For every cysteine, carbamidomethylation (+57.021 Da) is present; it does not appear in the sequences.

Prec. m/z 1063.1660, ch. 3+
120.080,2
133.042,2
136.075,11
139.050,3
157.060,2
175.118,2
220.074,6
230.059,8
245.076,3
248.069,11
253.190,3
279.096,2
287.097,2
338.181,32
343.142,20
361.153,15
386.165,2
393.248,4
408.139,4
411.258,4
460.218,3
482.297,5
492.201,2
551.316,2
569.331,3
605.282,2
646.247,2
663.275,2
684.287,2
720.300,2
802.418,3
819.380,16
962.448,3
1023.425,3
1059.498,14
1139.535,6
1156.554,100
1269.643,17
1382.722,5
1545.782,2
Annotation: 133.042 a1, 136.075 imm. Y, 175.118 y1, 220.074 a2, 230.059 b2-H2O, 245.076 internal DE, 248.069 b2, 279.096 internal YD, 287.097 internal NGD, 338.181 y2, 343.142 b3-H2O, 361.153 b3, 386.165 internal NGDV, 408.139 internal YDE, 460.218 b4, 492.201 internal PPCH, 605.282 internal PPCHI, 720.300 b6-NH3, 802.418 y6, 962.448 y7, 1023.425 b9, 1059.498 y8, 1139.535 y9-NH3, 1156.554 y9, 1269.643 y10, 1382.722 y11, 1545.782 y12
Peptide: CSIVNYNGDVLYDEYILPPCHIVDYR
Probability: 99%
Theoretical neutral mass: 3186.4791 Da; Intensity explained: 85%; Bonds covered: 13 of 25; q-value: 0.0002

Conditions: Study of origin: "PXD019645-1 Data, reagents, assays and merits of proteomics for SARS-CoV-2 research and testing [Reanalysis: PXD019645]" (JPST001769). Enzyme: trypsin. Acquisition was done on Orbitrap Fusion Lumos.